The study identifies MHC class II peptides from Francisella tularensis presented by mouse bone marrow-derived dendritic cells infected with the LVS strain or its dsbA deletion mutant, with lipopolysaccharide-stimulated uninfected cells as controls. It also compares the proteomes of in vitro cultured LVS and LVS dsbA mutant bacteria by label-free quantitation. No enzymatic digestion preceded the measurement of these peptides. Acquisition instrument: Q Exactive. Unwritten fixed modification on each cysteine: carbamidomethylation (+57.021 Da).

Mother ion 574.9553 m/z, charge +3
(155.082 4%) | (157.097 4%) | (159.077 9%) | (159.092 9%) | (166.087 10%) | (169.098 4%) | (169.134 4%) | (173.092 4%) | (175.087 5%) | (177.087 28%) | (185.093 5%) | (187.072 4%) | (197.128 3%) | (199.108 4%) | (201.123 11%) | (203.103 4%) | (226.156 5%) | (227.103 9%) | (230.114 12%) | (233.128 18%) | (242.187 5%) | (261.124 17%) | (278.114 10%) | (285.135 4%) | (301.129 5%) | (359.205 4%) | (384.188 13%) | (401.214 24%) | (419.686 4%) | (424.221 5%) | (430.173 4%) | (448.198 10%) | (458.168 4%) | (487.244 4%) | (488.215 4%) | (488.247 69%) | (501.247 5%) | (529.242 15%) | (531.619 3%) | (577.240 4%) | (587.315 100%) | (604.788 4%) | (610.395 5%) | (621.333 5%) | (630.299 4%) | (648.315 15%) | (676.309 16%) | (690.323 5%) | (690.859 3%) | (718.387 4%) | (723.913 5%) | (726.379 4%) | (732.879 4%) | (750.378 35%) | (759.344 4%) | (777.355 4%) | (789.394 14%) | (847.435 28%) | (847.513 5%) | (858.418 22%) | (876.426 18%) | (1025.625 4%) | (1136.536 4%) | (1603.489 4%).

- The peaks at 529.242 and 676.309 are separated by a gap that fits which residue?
  Gap: 147.067 | Match: phenylalanine (F) | Residue mass: 147.068

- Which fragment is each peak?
  y5 (587.315) | y4 (488.247) | y6 (750.378) | y7 (847.435) | y3 (401.214) | b7-H2O (858.418) | b7 (876.426) | int PY-CO (233.128) | int PY (261.124) | b5 (676.309) | b4 (529.242) | a5 (648.315) | b6 (789.394) | y3-NH3 (384.188) | a2 (201.123) | int YHF (448.198) | y7++ (424.221) | int YH (301.129) | int SP (185.093) | a4 (501.247) | int HF (285.135) | b9 (1136.536) | int EYH (430.173) | int EYHF (577.240) | int SP-CO (157.097) | b8++ (487.244)

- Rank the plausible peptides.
  #1 VEYHFLSPYVSPRE | very high